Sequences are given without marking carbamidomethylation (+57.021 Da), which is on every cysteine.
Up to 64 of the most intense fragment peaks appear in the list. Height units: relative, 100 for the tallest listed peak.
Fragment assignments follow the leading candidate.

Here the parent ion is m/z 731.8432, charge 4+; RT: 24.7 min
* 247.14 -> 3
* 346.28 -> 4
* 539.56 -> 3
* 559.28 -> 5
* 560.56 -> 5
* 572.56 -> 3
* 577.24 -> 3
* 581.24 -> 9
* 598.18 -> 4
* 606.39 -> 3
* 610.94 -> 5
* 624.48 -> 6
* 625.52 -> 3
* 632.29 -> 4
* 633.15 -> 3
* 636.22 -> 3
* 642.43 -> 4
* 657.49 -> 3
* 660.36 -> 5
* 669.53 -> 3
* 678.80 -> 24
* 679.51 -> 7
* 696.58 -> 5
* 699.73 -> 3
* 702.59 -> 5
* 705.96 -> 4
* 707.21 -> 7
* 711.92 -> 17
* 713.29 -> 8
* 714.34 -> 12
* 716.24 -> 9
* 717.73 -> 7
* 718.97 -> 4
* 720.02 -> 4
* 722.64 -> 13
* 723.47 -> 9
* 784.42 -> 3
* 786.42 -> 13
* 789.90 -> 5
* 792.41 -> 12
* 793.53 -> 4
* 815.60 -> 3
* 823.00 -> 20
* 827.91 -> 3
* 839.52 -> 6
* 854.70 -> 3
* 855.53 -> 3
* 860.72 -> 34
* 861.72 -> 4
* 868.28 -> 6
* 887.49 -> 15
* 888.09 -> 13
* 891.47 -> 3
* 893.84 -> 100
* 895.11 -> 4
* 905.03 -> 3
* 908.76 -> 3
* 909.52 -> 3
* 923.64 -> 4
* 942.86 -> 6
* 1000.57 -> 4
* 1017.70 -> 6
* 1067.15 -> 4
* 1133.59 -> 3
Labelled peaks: {"792.41": "y6", "891.47": "y7", "581.24": "y14^3+", "823.00": "y21^3+", "860.72": "y22^3+", "893.84": "y23^3+", "247.14": "b2", "346.28": "b3", "1017.70": "b18^2+", "678.80": "b18^3+", "711.92": "b19^3+ or y18-H2O^3+", "786.42": "b21-H2O^3+ or b21-NH3^3+", "887.49": "b16-H2O^2+ or y23-H2O^3+", "793.53": "y6 isotope"}
Plausible peptides: {"VM(ox)VIVTDGESHDNHQLNQVIQDCEK": 0.99}
Theoretical neutral mass: 2923.3440 Da | Precursor error: -0.1 ppm | Share of listed intensity explained: 52% | Cleavages seen: 6 of 24 | Protein match: Integrin alpha-1 (ITGA1, F6SHD8) | Location: 304-328 | Protein's organism: Equus caballus | Observed mass: 2923.344 Da

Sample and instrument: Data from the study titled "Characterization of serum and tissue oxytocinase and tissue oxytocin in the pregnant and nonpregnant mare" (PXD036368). The biological material was derived from Equus caballus. The digestion used trypsin. Tandem mass spectra were obtained on Orbitrap Fusion. Fragment m/z values are accurate only to about 0.5.